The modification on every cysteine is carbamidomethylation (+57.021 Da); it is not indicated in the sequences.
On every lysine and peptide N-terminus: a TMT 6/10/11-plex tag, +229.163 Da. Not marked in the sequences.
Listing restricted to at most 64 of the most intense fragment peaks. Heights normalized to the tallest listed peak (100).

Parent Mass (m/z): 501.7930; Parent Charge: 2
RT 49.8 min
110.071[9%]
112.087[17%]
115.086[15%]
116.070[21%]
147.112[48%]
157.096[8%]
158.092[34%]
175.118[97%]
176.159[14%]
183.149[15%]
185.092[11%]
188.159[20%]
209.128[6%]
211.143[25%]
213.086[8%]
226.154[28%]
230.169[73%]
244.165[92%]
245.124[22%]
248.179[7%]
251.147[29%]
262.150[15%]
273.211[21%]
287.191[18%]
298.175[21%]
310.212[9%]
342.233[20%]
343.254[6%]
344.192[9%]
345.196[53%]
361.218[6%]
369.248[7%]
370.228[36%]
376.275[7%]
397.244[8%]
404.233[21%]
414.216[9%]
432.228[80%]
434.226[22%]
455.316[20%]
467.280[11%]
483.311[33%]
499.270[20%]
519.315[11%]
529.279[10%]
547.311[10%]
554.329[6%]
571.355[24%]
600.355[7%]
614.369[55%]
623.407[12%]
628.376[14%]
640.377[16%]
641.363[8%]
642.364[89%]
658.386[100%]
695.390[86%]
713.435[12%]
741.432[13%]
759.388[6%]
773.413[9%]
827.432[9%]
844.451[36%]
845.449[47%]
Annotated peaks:
y6 658.386
y1 175.118
b4 642.364
b2 432.228
whole tag 230.169
a4 614.369
b1 345.196
y1-NH3 158.092
y5 571.355
y2-NH3 245.124
int SPL 298.175
a2 404.233
R-NH3 immonium 112.087
y6-H2O 640.377
y2 262.150
b5 741.432
a5 713.435
b3 529.279
b2-H2O 414.216
y3-NH3 344.192
int PLV 310.212
int SPLV 397.244
y6-NH3 641.363
y5-NH3 554.329
y3 361.218
Best candidate: N(+0.98)SPLVSR
Confidence in the match: 99%
Molecular formula: C40[13C]4H76N11[15N]O14; Calculated mass: 1001.5708 Da; Mass error: +0.6 ppm; Matched intensity: 49%; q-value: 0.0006; Protein: Malate dehydrogenase, mitochondrial (MDH2, P40926); Taxon: Homo sapiens; Observed mass: 1001.571 Da; Order taken from the database: none

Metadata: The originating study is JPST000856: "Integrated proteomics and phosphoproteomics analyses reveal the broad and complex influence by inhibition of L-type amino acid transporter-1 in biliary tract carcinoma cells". Material from Homo sapiens was analysed. Conditions of this sample: strain: KKU-100; material: biliary tract cancer cells; extract: whole proteome. The proteins had been digested by trypsin. MS used: Q Exactive.